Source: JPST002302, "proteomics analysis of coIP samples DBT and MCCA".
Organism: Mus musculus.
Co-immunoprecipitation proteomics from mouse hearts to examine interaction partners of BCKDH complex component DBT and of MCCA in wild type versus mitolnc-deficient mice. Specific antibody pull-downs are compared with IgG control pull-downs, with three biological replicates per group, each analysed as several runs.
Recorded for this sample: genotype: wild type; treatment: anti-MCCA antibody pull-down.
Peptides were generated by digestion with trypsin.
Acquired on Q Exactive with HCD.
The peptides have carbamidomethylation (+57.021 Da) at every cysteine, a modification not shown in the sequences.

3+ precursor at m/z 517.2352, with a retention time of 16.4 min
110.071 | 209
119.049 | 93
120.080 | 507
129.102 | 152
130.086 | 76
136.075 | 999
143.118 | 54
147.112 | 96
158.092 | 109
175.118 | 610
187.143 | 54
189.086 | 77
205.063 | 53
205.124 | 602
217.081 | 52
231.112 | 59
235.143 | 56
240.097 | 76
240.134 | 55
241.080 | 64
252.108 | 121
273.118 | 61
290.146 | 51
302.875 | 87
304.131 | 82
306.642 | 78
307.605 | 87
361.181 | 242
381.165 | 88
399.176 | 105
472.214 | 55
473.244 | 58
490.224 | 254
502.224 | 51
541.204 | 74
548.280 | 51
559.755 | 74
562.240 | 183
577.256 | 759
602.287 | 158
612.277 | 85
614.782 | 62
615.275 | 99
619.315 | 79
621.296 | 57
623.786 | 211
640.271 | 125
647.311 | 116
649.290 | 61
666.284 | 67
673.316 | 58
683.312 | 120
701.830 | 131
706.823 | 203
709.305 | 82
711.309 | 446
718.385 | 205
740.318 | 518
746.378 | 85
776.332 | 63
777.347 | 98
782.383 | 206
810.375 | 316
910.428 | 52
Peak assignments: no assignments
Candidate sequences: not identified
Measured neutral mass: 1548.684 Da